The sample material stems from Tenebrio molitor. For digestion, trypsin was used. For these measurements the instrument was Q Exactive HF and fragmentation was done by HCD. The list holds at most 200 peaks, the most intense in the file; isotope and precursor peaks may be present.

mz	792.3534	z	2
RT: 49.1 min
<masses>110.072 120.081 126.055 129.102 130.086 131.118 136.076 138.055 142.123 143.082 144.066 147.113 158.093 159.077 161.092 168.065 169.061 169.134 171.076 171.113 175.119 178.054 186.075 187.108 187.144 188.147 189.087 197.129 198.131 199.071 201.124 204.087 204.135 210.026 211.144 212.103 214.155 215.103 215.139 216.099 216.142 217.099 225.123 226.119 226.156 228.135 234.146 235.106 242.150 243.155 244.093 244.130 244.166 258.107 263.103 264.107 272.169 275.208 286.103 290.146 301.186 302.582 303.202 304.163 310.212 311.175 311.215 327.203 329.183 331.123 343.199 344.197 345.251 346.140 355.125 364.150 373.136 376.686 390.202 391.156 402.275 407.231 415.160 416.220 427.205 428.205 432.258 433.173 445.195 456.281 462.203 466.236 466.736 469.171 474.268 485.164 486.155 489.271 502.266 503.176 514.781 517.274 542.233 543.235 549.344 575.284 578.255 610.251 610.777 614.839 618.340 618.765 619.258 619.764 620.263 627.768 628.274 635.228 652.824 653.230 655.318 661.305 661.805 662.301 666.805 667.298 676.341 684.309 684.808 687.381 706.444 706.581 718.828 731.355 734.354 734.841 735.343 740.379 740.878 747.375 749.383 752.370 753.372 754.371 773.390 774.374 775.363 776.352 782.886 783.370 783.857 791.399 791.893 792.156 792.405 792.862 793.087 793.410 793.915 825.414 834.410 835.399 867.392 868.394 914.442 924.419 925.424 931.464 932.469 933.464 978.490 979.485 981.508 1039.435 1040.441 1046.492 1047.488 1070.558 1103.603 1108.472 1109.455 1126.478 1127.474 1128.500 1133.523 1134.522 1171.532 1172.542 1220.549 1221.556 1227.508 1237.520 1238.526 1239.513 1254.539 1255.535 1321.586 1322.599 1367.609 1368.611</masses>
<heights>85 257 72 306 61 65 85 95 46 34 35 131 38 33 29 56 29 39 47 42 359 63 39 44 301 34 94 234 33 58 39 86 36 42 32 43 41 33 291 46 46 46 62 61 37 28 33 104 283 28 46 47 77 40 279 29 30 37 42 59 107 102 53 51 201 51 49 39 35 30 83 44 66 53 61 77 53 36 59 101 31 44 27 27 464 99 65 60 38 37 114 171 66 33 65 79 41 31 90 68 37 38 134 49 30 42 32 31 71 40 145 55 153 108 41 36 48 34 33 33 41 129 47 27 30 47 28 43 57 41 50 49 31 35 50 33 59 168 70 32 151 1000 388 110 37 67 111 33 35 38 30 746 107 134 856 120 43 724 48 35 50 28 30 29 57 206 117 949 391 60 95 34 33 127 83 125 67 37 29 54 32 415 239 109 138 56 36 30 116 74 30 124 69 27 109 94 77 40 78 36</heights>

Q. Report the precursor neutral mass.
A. 1582.692 Da, obtained as 2 × (m/z − 1.00728).

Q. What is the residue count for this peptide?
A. The peptide is 13 residues long.

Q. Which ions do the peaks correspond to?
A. 931.46: y7, 932.47: y7 iso1, 175.12: y1, 263.10: b2, 120.08: F immonium, 466.24: y7^2+, 618.34: y4, 1133.52: y9, 661.31: y11^2+, 1046.49: y8, 1220.55: y10, 235.11: a2, 364.15: b3, 1221.56: y10 iso1, 610.78: y10^2+, 1047.49: y8 iso1, 466.74: y7^2+ iso1, 432.26: y3, 433.17: b4-18, 933.46: y7 iso2, 914.44: y7-17, 1134.52: y9 iso1, 346.14: b3-18, 304.16: y2, 834.41: y6, 661.81: y11^2+ iso1, 158.09: y1-17, 635.23: b6-18, 747.38: y5, 264.11: b2 iso1, 662.30: y11^2+ iso2

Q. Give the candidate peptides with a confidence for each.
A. FDTSSDPSEWKER
Estimated confidence: very strong

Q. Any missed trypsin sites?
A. The sequence shows 1: after K11.

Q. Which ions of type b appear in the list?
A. b2 and b3.